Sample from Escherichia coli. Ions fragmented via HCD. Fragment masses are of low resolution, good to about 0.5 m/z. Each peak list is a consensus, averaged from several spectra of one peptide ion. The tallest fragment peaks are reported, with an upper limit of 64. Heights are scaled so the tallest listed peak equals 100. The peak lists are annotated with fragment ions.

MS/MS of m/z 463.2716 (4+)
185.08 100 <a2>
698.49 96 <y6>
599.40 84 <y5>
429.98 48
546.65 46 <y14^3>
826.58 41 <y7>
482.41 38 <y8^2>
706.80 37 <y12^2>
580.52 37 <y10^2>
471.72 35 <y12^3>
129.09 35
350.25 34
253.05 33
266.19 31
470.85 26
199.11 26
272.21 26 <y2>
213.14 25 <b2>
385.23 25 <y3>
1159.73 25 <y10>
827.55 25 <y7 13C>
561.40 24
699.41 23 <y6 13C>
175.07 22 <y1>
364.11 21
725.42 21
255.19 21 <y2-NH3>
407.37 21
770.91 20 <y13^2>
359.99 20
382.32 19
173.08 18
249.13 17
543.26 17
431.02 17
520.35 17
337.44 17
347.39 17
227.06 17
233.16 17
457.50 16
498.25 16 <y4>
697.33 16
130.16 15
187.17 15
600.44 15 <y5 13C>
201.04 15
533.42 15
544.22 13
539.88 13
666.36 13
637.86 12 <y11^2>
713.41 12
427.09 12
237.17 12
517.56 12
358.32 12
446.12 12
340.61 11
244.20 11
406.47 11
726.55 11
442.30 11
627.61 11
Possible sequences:
- LVPEHDPVHKVTIIPR (confidence 0.99)
Modified residues: none
Chemical formula: C85H140N24O22
Theoretical neutral mass: 1849.0574 Da
From protein: ATP-dependent zinc metalloprotease FtsH (ftsH, P0AAI3)